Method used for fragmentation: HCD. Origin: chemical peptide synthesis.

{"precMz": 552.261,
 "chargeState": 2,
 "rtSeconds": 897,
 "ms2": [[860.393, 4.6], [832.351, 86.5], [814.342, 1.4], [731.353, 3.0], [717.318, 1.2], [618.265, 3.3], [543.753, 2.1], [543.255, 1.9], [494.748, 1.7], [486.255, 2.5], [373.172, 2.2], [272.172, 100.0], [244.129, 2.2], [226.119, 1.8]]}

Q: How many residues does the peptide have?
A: Number of residues: 9.

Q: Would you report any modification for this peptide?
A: Yes: carbamidomethylation on C5.

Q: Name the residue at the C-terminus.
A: Arginine, symbol R.

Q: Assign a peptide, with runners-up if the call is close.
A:
1) DKEIC[Carbamidomethyl]ADPR | 0.99

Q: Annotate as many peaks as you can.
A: 226.119 -> b2-H2O; 244.129 -> b2; 272.172 -> y2; 373.172 -> b3; 486.255 -> b4; 494.748 -> y8++; 543.255 -> precursor-H2O++; 543.753 -> precursor-NH3++; 618.265 -> y5; 717.318 -> b6; 731.353 -> y6; 814.342 -> b7-H2O; 832.351 -> b7; 860.393 -> y7

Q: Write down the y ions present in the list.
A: y2, y5, y6, y7 and y8.

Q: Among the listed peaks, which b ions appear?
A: b2, b3, b4, b6 and b7.